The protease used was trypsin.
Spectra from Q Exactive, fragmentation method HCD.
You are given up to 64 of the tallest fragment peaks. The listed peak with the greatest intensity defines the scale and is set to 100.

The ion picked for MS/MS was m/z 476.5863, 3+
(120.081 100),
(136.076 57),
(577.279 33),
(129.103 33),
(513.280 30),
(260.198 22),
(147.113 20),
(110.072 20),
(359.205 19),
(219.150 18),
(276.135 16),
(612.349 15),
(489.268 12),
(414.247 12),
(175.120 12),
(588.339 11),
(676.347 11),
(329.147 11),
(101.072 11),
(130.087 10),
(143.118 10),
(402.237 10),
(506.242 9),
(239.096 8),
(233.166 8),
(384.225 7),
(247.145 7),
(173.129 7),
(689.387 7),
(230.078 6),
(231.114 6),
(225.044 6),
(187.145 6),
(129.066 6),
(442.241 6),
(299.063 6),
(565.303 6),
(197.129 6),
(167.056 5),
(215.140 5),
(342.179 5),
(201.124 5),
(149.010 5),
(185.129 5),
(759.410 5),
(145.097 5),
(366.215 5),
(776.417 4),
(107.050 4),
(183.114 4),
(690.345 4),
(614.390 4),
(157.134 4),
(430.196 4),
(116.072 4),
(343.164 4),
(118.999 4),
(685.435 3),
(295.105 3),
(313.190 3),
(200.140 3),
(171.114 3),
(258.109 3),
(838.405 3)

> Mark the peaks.
y1-H2O 129.103
y1-NH3 130.087
Imm-Y 136.076
y1 147.113
b2-NH3 183.114
b2 200.140
y2 260.198
internal VND 329.147
internal NDI 343.164
b4-H2O 384.225
b4 402.237
internal TVND 430.196
y4 489.268
b5 565.303
y5 588.339
y6 689.387
y7 776.417

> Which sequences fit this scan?
KATTYSSTVNDIK [99%]
Apparently also in the isolation window: GAFVAM(ox)PSR (2+, m/z 476.24): b2 129.066, y1 175.120, b3 276.135, y3 359.205, y4 506.242, y5 577.279, y6 676.347